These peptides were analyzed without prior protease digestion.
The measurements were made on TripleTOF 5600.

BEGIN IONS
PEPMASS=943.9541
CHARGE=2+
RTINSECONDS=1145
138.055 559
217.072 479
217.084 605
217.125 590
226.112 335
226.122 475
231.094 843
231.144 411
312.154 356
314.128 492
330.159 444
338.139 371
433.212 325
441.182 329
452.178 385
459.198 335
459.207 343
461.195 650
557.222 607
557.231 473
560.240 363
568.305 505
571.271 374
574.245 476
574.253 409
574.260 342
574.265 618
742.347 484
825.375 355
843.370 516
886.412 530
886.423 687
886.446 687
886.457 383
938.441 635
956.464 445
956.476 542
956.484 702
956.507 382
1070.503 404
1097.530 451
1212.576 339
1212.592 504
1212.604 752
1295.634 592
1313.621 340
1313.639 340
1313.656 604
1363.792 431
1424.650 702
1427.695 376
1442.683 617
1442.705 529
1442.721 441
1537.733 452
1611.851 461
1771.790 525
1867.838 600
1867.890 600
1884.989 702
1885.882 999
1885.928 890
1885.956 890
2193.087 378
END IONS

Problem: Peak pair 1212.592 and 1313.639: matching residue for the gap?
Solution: The spacing comes out at 101.047. That corresponds to threonine (T), residue mass 101.048.

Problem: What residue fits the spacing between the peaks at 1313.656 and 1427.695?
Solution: Delta = 114.039; match: asparagine (N) (residue mass 114.043).

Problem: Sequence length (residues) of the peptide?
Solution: Length: 18 residues.

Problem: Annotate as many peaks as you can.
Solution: y5 at 574.265, y13 at 1313.656, y14 at 1427.695, y17 2+ at 886.446, b5 at 574.245, b7 at 742.347, b8 at 843.370, b9 at 956.464, b10 at 1070.503, b11 2+ at 571.271, b12 at 1212.592, b13 at 1313.639, b14 at 1442.683, b17 2+ at 886.423, b2-H2O at 226.122, b5-NH3 at 557.222, b8-H2O at 825.375, b9-H2O at 938.441, b13-H2O at 1295.634, b14-H2O at 1424.650, b15-H2O at 1537.733, int. TELD at 459.207, int. PATINA at 568.305

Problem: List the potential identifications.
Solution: DKESNPATINAATELDTP (prob. 99%)

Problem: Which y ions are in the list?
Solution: y5, y13, y14 and y17.

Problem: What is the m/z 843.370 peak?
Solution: The m/z 843.370 peak is b8, meaning the first 8 residues (DKESNPAT), charge 1+.

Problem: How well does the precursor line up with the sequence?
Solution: We calculate m/z 943.9525, so the error is +1.7 ppm.